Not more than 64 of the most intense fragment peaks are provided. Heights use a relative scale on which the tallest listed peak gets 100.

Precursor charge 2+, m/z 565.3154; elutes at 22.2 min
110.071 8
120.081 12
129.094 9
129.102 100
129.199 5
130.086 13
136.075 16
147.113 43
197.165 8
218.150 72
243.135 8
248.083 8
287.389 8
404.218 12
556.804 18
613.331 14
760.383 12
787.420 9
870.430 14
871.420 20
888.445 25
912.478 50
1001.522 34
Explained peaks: {"147.11": "y1", "218.15": "y2", "404.22": "y4", "760.38": "y7", "888.45": "y8", "1001.52": "y9", "613.33": "b5", "912.48": "b8", "129.10": "y1-18", "130.09": "y1-17", "870.43": "y8-18", "871.42": "y8-17", "556.80": "precursor-17^2", "243.14": "int(EL)"}
Top candidate: KLQNELADAK
Assignment confidence: firm, 99%
Also possible: none
Mods: none
Explained intensity: 84%
Bonds covered: 7 of 9
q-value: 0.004
Measured neutral mass: 1128.616 Da
Order not fixed by the main ion series: N4-E5, A7-D8

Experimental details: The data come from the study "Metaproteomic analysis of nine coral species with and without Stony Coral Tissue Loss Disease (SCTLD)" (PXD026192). Conditions of this sample: organism: Pseudodiploria clivosa; material: coral nubbin (tissue with skeleton). Proteolysis was carried out with trypsin. MS instrument: Orbitrap Fusion Lumos.